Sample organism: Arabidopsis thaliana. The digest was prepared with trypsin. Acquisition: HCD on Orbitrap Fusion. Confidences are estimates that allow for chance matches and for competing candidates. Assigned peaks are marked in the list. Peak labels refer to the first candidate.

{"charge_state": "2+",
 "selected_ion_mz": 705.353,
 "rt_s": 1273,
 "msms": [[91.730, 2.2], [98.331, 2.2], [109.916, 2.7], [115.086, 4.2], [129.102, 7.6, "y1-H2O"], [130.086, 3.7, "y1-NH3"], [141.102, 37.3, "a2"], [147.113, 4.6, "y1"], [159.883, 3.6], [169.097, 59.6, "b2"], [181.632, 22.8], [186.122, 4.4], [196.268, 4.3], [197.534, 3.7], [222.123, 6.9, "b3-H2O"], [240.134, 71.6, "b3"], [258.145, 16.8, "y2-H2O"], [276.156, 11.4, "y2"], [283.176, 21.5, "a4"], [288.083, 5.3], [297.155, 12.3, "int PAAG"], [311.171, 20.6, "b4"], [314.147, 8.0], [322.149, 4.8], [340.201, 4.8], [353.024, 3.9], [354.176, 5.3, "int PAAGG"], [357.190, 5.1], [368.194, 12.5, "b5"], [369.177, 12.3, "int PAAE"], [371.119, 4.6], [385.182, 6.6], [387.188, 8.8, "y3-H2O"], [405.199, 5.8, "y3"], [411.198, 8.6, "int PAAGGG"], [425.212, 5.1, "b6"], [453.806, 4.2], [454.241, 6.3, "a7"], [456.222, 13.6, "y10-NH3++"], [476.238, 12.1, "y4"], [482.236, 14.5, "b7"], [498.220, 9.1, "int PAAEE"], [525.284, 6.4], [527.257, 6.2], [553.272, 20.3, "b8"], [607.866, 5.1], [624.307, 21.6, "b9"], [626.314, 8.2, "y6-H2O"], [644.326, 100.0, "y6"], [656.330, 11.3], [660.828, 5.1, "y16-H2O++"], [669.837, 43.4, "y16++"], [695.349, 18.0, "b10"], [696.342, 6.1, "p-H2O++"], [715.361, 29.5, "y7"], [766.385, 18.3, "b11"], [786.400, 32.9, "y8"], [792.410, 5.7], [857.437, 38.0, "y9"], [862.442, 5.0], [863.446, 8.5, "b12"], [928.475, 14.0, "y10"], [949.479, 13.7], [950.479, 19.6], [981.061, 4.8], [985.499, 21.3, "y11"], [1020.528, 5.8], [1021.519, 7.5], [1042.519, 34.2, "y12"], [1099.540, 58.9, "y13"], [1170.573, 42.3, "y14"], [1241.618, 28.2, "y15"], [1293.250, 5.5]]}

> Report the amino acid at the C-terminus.
Lysine, symbol K.

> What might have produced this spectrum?
APAAGGGAAAAPAAEEK 99%

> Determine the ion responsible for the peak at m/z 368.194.
You are looking at b5 at m/z 368.194, which corresponds to the first 5 residues (APAAG), charge 1+.

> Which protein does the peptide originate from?
Large ribosomal subunit protein P1w (RPP1A, Q8LCW9), residues 77 to 93 (not unique: other genes encoding it, 1).